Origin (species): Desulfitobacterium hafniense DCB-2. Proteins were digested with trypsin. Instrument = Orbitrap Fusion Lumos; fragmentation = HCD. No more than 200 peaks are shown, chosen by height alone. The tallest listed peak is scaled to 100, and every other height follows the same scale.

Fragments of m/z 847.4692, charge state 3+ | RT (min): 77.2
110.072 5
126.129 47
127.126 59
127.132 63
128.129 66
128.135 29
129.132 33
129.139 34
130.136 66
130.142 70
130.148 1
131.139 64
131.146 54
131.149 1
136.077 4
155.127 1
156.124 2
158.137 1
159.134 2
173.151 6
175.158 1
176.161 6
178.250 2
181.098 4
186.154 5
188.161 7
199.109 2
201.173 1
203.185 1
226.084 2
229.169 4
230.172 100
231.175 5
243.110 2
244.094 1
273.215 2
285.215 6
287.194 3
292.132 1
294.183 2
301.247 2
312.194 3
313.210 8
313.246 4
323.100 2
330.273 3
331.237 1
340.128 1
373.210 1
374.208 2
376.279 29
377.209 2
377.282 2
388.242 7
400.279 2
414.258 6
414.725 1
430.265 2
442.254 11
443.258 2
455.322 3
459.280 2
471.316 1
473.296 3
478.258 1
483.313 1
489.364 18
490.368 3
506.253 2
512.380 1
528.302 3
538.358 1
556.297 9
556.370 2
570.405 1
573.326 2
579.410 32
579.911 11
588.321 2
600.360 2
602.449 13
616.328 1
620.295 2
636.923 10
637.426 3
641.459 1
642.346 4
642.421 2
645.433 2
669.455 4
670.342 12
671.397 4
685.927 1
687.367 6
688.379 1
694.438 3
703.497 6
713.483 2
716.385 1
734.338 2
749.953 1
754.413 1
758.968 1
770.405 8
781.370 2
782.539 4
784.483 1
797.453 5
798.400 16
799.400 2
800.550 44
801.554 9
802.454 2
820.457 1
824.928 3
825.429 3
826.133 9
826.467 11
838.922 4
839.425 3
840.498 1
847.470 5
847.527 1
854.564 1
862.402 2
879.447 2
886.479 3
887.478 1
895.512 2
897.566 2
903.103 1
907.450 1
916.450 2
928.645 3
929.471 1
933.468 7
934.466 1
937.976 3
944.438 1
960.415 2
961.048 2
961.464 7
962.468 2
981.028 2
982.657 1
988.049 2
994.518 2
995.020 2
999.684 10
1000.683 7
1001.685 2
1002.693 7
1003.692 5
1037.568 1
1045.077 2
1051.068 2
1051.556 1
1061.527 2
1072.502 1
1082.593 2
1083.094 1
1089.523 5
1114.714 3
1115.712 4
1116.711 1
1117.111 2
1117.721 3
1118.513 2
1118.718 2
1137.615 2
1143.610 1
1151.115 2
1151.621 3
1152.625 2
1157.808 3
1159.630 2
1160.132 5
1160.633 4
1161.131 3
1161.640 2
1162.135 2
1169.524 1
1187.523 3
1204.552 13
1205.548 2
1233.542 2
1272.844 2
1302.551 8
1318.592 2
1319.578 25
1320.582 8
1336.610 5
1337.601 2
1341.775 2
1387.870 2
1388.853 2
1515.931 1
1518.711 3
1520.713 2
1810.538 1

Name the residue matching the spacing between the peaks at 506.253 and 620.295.
The match is asparagine (N): gap 114.042, residue mass 114.043.

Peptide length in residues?
Residue count: 15.

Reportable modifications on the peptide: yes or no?
Yes, specifically a TMT 6/10/11-plex tag on the N-terminus, oxidation on M1, a TMT 6/10/11-plex tag on K10 and a TMT 6/10/11-plex tag on K15.

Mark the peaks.
126.129 = tag reporter, 127.126 = tag reporter, 127.132 = tag reporter, 128.129 = tag reporter, 128.135 = tag reporter, 129.132 = tag reporter, 129.139 = tag reporter, 130.136 = tag reporter, 130.142 = tag reporter, 130.148 = tag reporter, 131.139 = tag reporter, 131.146 = tag reporter, 131.149 = tag reporter, 136.077 = immonium Y, 230.172 = cleaved tag, 231.175 = cleaved tag M+1, 294.183 = internal-PTL-H2O, 312.194 = internal-PTL, 376.279 = y1, 377.209 = b1, 377.282 = y1 M+1, 442.254 = b2-CH4SO, 443.258 = b2-CH4SO M+1, 478.258 = a2, 489.364 = y2, 490.368 = y2 M+1, 506.253 = b2, 538.358 = internal-K[TMT6plex]PT-H2O, 556.297 = b3-CH4SO, 556.370 = internal-K[TMT6plex]PT, 570.405 = y6-H2O²⁺, 579.410 = y6²⁺, 579.911 = y6²⁺ M+1, 588.321 = internal-DDK[TMT6plex], 602.449 = y3, 620.295 = b3, 636.923 = y7²⁺, 637.426 = y7²⁺ M+1, 669.455 = internal-K[TMT6plex]PTL, 670.342 = b4-CH4SO, 671.397 = internal-DK[TMT6plex]PT, 685.927 = y8-NH3²⁺, 694.438 = y8²⁺, 703.497 = y4, 716.385 = internal-QDDK[TMT6plex], 734.338 = b4, 749.953 = y9-NH3²⁺, 782.539 = y5-H2O, 798.400 = b5-CH4SO, 799.400 = b5-CH4SO M+1, 800.550 = y5, 801.554 = y5 M+1, 826.133 = precursor-CH4SO³⁺, 826.467 = precursor-CH4SO³⁺ M+1, 847.470 = precursor³⁺, 862.402 = b5, 895.512 = y11-NH3²⁺, 961.048 = y12²⁺, 961.464 = b12-NH3²⁺, 1082.593 = y14²⁺, 1083.094 = y14²⁺ M+1, 1089.523 = b7-CH4SO, 1157.808 = y6, 1204.552 = b8-CH4SO, 1205.548 = b8-CH4SO M+1, 1272.844 = y7, 1319.578 = b9-CH4SO, 1320.582 = b9-CH4SO M+1, 1387.870 = y8, 1515.931 = y9

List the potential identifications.
[TMT6plex]-M[Oxidation]ENNQYQDDK[TMT6plex]PTLLK[TMT6plex]
Match confidence: confident, 99%
Alternative assignments: n/a

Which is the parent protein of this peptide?
EcsC family protein (Dhaf_0635, B8FV54), residues 1 to 15.

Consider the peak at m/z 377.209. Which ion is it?
The peak at m/z 377.209 is assigned to b1, which represents the first residue (M), charge 1+.

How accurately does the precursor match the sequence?
Error in ppm: +11.7 (calculated m/z 847.4593).